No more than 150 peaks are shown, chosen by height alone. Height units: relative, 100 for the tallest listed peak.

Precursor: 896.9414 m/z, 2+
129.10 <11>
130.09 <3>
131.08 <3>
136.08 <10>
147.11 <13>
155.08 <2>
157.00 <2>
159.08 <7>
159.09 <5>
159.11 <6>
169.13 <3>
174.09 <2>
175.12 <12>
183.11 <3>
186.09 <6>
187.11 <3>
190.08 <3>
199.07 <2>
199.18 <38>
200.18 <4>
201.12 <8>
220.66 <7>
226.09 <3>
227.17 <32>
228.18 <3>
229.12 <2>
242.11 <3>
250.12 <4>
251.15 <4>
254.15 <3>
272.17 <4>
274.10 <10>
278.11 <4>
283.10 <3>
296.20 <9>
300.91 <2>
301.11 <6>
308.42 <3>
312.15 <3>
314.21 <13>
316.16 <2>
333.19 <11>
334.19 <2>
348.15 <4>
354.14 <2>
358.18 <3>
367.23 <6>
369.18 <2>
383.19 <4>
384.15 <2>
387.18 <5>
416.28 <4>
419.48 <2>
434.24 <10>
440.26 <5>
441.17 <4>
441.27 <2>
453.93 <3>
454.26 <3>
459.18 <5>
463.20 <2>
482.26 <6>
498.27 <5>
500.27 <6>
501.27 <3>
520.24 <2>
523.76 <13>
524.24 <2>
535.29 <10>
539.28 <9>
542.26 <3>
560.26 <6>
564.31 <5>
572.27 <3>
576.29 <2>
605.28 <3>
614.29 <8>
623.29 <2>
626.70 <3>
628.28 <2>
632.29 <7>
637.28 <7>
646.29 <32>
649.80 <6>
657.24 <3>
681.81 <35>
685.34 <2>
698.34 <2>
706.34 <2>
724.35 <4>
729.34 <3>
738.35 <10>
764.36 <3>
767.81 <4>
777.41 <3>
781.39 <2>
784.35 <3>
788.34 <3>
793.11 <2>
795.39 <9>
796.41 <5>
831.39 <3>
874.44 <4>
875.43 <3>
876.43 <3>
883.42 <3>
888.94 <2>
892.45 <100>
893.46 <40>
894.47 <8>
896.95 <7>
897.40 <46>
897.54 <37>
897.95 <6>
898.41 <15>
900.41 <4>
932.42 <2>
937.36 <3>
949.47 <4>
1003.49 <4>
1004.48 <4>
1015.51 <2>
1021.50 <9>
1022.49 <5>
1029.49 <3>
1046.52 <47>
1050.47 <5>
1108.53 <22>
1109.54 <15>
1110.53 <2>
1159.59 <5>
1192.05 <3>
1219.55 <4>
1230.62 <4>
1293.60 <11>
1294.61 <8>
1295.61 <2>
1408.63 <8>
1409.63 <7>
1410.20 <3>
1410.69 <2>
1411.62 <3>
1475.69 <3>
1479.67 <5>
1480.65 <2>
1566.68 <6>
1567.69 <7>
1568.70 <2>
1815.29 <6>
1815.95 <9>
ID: LLSADGQSEPPYTTWK - 0.99
Elemental formula: C81H121N19O27
Calculated mass: 1791.8679 Da
Mass error: +0.2 ppm
Intensity explained: 48%
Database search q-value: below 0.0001
From protein: Nocturnin (NOCT, Q9UK39)
Location: 350-365
Taxon: Homo sapiens
Order not fixed by the main ion series: G6-Q7
What each peak is: y1-H2O = 129.10 | y1-NH3 = 130.09 | internal SA-CO = 131.08 | imm(Y) = 136.08 | y1 = 147.11 | internal SA = 159.08 | imm(W) = 159.09 | internal LS-H2O = 183.11 | internal GQ = 186.09 | a2 = 199.18 | a2 iso1 = 200.18 | internal LS = 201.12 | b2 = 227.17 | b2 iso1 = 228.18 | internal SAD = 274.10 | b3-H2O = 296.20 | internal DGQ = 301.11 | b3 = 314.21 | y2 = 333.19 | y2 iso1 = 334.19 | internal PPY = 358.18 | b4-H2O = 367.23 | internal LSAD = 387.18 | y3 = 434.24 | b5-H2O = 482.26 | b5 = 500.27 | b5 iso1 = 501.27 | y4 = 535.29 | b6-H2O = 539.28 | b7 = 685.34 | y5 = 698.34 | y15-H2O++ = 831.39 | y7-H2O = 874.44 | y7-NH3 = 875.43 | y7-NH3 iso1 = 876.43 | b9-H2O = 883.42 | y7 = 892.45 | y7 iso1 = 893.46 | y7 iso2 = 894.47 | y8-H2O = 1003.49 | y8-NH3 = 1004.48 | y8 = 1021.50 | y9 = 1108.53 | y9 iso1 = 1109.54 | y9 iso2 = 1110.53 | y10-NH3 = 1219.55 | y11 = 1293.60 | y11 iso1 = 1294.61 | y11 iso2 = 1295.61 | y12 = 1408.63 | y12 iso1 = 1409.63 | y13 = 1479.67

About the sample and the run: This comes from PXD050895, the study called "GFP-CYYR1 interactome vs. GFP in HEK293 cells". The sample is from Homo sapiens. The study asks which proteins interact with the previously uncharacterised protein CYYR1. HEK293 cells were transfected with GFP-CYYR1 or GFP alone, and lysates were purified on GFP-Trap resin and compared by label-free quantitative proteomics, with five biological replicates per condition. The sample: strain: HEK293; material: cell lysate; extract: GFP-Trap affinity pull-down. Cleaved with trypsin. Fragmentation was carried out by HCD, with Q Exactive HF-X as the instrument.